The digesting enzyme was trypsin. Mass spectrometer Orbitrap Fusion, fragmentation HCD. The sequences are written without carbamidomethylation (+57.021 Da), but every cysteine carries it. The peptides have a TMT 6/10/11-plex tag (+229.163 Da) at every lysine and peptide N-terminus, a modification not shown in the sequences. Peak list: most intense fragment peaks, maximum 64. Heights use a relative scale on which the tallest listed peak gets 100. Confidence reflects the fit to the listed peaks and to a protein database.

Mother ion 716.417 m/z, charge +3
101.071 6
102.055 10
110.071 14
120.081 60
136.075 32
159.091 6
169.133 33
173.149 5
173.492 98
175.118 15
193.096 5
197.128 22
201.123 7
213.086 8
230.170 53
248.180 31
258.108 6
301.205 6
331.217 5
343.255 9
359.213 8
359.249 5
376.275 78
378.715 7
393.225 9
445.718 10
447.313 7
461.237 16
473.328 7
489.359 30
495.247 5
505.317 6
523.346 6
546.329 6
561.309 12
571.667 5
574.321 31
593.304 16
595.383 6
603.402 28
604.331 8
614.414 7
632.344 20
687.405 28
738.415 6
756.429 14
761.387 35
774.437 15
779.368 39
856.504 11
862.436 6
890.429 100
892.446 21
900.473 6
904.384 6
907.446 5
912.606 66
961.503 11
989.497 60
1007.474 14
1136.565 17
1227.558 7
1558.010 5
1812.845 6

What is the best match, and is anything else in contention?
TTEAEEVFVPVLNIK
Confidence: 99%
Not ruled out: -

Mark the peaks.
102.06: E immonium, 120.08: F immonium, 169.13: int. VP-CO, 197.13: int. VP, 230.17: whole tag, 331.22: b1, 359.25: y1-NH3, 376.28: y1, 489.36: y2, 561.31: b3, 603.40: y3, 632.34: b4, 761.39: b5, 862.44: a6, 890.43: b6, 912.61: y6, 961.50: a7, 989.50: b7, 1136.57: b8
Looks chimeric with: ACLISM[Oxidation]GYDLGEAEFAR, charge 3, m/z 716.68; its peaks: 175.12: y1, 393.23: y3, 461.24: b2, 574.32: b3, 593.30: y5, 687.41: b4, 774.44: b5, 779.37: y7, 892.45: y8, 1007.47: y9, 1227.56: y11